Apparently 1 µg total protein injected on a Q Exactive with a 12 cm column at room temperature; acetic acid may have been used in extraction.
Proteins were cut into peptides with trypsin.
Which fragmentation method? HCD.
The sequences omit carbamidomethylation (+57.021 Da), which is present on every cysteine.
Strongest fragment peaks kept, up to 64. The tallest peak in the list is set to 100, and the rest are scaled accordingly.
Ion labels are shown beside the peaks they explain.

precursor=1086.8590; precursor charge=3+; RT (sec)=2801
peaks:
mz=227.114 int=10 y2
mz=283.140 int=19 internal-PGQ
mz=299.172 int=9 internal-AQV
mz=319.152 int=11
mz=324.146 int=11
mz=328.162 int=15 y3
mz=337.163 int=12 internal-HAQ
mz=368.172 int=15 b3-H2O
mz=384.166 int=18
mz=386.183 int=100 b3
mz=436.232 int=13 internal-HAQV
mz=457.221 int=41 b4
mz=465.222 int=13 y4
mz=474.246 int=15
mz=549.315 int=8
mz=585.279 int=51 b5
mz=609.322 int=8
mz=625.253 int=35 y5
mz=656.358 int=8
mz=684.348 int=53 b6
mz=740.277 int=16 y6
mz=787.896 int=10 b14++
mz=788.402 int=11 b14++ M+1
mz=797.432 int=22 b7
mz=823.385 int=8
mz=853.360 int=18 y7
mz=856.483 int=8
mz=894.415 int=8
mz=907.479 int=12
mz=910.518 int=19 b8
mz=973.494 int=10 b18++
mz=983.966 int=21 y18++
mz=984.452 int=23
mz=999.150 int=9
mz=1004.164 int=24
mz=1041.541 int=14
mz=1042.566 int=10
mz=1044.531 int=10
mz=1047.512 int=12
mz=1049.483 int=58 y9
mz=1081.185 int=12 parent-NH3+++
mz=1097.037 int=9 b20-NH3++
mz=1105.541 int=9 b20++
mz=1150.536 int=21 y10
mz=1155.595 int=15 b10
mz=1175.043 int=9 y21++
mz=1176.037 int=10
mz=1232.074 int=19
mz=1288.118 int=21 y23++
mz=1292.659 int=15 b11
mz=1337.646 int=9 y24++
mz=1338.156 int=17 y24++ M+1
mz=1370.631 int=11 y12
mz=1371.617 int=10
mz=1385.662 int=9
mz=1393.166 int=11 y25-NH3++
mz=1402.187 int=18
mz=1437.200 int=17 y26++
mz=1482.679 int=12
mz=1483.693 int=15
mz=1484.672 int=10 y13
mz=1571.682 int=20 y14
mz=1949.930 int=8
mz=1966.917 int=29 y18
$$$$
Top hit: TFHAQVIIMNHPGQISNGYTPVLDCHTAH, probability 0.99
Calculated mass: 3257.5499 Da
Share of listed intensity explained: 72%
Backbone bonds with an ion: 21 of 28
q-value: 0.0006
Precursor neutral mass: 3257.555 Da
Order taken from the database: T1-H3, M9-N10, P12-Q14, P21-V22, A28-H29